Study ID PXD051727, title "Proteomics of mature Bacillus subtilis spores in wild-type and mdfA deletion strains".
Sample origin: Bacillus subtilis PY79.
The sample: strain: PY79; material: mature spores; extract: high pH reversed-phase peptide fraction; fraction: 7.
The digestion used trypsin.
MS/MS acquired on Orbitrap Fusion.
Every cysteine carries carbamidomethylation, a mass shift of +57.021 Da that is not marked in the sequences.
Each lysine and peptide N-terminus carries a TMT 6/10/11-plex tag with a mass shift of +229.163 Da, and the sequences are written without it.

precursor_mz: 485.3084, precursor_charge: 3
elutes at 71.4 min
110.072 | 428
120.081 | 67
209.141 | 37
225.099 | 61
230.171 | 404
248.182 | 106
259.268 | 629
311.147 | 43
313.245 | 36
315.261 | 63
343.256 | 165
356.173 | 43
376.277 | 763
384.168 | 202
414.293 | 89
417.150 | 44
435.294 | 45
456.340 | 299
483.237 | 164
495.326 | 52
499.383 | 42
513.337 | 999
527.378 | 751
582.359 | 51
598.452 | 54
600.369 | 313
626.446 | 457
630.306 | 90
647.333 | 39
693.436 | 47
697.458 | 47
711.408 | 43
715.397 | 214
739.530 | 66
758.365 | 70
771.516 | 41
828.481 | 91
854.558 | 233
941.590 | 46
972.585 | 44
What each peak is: 376.277 -> y1 +K, 513.337 -> y2 +H, 600.369 -> y3 +S, 715.397 -> y4 +D, 828.481 -> y5 +L, 343.256 -> b1 +L, 456.340 -> b2 +L, 527.378 -> b3 +A, 626.446 -> b4 +V, 739.530 -> b5 +L, 854.558 -> b6 +D, 941.590 -> b7 +S, 495.326 -> y2-H2O, 582.359 -> y3-H2O, 315.261 -> a1, 499.383 -> a3, 598.452 -> a4, 225.099 -> int. SH, 110.072 -> imm H, 230.171 -> tag ion
Candidate: LLAVLDSHK
Match confidence: high, 99%
Modifications: only the fixed ones; Molecular formula: C61[13C]8H118N14[15N]2O17; Calculated monoisotopic mass: 1452.9070 Da; Error: -2.5 ppm; Matched intensity: 74%; Organism: Bacillus subtilis